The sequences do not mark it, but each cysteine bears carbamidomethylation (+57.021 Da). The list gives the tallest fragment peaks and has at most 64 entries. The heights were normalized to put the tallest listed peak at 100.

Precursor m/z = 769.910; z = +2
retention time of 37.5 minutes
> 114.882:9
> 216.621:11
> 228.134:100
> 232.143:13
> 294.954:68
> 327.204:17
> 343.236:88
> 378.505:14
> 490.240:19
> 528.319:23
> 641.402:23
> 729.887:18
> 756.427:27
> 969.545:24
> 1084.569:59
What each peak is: 343.236 [y3 +PVK], 528.319 [y5 +GQ], 641.402 [y6 +L], 756.427 [y7 +D], 969.545 [y9 +NV], 1084.569 [y10 +N[Deamidated]], 228.134 [b2 +IN], 327.204 [b3 +V]
Best match: INVQN[Deamidated]NVDLGQPVK (85%)
Calculated mass: 1537.8100 Da | Matched intensity: 70% | From protein: Nucleolus and neural progenitor protein (NEPRO, Q6NW34) | Position in protein: 285-298 | Species: Homo sapiens | Observed mass: 1537.805 Da | Order taken from the database: I1-N2, N6-V7, G10-Q11, P12-K14

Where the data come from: Biological source: Homo sapiens. Digestion: trypsin. Method used for fragmentation: HCD.